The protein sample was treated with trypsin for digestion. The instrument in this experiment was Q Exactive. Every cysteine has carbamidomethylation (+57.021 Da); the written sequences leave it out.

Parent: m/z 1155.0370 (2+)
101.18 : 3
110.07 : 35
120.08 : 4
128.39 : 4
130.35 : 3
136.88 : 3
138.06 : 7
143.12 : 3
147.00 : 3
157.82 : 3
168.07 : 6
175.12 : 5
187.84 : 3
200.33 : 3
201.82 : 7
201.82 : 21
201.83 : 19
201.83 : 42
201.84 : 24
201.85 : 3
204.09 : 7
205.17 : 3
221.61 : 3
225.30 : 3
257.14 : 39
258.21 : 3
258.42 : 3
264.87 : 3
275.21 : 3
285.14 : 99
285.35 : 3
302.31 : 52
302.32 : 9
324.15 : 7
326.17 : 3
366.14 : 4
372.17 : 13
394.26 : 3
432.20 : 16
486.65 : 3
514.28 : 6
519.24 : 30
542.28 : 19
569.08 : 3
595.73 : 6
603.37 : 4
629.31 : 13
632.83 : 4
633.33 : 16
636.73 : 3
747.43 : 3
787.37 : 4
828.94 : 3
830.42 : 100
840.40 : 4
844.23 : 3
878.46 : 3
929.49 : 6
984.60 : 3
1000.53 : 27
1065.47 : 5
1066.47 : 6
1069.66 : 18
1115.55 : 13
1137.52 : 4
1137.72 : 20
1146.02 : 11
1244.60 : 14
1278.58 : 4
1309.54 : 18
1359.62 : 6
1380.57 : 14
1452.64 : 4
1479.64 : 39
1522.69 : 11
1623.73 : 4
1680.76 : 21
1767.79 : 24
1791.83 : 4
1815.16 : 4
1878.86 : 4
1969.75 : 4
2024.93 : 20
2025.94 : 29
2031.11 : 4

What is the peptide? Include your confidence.
HFSGLSGTYDEDAVPTLSPCR
P(correct): 0.99

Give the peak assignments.
Imm-H (110.07); Imm-F (120.08); y1 (175.12); a2 (257.14); b2 (285.14); b3 (372.17); y3 (432.20); a5 (514.28); y4 (519.24); b5 (542.28); b6 (629.31); b8 (787.37); y7 (830.42); y8 (929.49); y9 (1000.53); b10 (1065.47); b10 isotope (1066.47); y10 (1115.55); prec-H2O²⁺ (1146.02); y11 (1244.60); b12 (1309.54); y12 (1359.62); b13 (1380.57); b14 (1479.64); y13 (1522.69); y14 (1623.73); y15 (1680.76); y16 (1767.79); y19 (2024.93); y19 isotope (2025.94)

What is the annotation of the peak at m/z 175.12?
The ion observed at m/z 175.12 is y1. It represents the last residue (R), charge 1+.